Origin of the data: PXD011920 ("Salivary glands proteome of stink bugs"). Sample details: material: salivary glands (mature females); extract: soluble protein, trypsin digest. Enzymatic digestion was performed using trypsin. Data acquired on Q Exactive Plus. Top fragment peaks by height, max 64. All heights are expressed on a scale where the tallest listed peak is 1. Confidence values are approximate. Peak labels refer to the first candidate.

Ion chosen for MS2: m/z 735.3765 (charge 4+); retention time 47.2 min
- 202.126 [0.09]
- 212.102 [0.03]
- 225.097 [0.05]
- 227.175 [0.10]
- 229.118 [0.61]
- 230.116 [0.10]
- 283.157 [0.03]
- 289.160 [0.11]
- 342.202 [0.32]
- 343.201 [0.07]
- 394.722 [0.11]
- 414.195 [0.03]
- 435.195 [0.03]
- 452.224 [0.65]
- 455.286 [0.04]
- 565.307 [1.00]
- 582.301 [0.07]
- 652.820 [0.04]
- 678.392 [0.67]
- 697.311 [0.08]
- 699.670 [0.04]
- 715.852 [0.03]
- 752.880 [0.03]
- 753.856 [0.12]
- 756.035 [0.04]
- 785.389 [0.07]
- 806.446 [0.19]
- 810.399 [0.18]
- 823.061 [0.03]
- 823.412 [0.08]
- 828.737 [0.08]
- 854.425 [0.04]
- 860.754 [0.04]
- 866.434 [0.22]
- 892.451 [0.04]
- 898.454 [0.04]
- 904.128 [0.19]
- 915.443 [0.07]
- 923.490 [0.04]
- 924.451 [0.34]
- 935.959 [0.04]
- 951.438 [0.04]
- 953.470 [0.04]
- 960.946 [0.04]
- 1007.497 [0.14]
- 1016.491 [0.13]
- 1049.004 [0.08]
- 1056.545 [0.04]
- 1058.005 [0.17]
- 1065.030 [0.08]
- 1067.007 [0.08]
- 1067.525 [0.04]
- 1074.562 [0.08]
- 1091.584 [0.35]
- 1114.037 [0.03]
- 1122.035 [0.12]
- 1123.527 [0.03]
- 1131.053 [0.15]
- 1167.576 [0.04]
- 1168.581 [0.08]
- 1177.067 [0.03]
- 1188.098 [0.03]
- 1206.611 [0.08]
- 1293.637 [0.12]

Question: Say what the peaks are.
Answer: 289.160: y2 +NR, 452.224: y3 +Y, 565.307: y4 +L, 283.157: y4^2, 678.392: y5 +I, 806.446: y6 +Q, 1091.584: y9 +PST, 1206.611: y10 +D, 1293.637: y11 +S, 715.852: y12^2 +H, 1065.030: y18^2, 756.035: y19^3 +H, 1177.067: y20^2 +S, 828.737: y21^3 +M, 866.434: y22^3 +L, 904.128: y23^3 +L, 229.118: b2 +DL, 342.202: b3 +L, 455.286: b4 +L, 923.490: b8, 823.412: b14^2, 924.451: b16^2 +SD, 1016.491: b18^2 +PS, 1067.007: b19^2 +T, 1131.053: b20^2 +Q, 435.195: y3-NH3, 1074.562: y9-NH3, 935.959: y16-NH3^2, 1168.581: y20-NH3^2, 582.301: b10-NH3^2, 915.443: b16-H2O^2, 1007.497: b18-H2O^2, 1058.005: b19-H2O^2, 1122.035: b20-H2O^2, 225.097: internal SH, 227.175: internal LL, 414.195: internal PSTQ

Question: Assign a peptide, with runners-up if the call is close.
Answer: DLLLMSHLQETVQHSDPSTQILYNR
Estimated confidence: strong
Not ruled out: none

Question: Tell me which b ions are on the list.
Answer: b2, b3, b4, b8, b14, b16, b18, b19 and b20.

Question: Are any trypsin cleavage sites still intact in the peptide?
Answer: Missed sites: 0.